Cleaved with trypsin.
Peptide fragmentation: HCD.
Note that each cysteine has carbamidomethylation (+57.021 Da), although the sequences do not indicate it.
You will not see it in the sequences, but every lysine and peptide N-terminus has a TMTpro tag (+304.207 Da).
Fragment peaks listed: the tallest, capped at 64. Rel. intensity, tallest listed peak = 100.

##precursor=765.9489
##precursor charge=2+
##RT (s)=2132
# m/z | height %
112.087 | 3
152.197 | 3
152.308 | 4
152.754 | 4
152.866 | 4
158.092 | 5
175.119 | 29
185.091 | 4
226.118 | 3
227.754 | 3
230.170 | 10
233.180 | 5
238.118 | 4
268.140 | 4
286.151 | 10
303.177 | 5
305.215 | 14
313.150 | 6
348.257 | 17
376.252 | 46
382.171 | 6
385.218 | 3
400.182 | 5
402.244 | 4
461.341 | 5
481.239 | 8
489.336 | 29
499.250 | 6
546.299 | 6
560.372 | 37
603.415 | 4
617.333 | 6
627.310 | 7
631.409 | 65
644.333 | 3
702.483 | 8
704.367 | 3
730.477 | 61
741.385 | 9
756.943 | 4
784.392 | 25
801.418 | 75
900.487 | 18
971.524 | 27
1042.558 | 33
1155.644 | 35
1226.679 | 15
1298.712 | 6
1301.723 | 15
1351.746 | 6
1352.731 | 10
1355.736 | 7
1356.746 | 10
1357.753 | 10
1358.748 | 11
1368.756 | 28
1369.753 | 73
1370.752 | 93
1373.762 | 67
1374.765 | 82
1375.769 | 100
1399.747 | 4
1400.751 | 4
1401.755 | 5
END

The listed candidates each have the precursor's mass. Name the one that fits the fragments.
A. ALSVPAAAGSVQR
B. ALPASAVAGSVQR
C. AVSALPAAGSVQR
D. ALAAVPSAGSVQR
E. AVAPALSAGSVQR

Answer D: ALAAVPSAGSVQR. Count of matched b and y ions: 9 for A, 9 for B, 7 for C, 16 for D and 8 for E.

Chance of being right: 99%
Annotation: 112.087 = imm. R-NH3 | 158.092 = y1-NH3 | 175.119 = y1 | 185.091 = int. PS | 286.151 = y2-NH3 | 303.177 = y2 | 305.215 = intact tag | 313.150 = int. PSAG | 348.257 = a1 | 376.252 = b1 | 385.218 = y3-NH3 | 400.182 = int. PSAGS | 402.244 = y3 | 461.341 = a2 | 489.336 = b2 | 499.250 = int. PSAGSV | 546.299 = y5 | 560.372 = b3 | 603.415 = a4 | 617.333 = y6 | 631.409 = b4 | 702.483 = a5 | 704.367 = y7 | 730.477 = b5 | 756.943 = precursor-H2O^2 | 784.392 = y8-NH3 | 801.418 = y8 | 900.487 = y9 | 971.524 = y10 | 1042.558 = y11 | 1155.644 = y12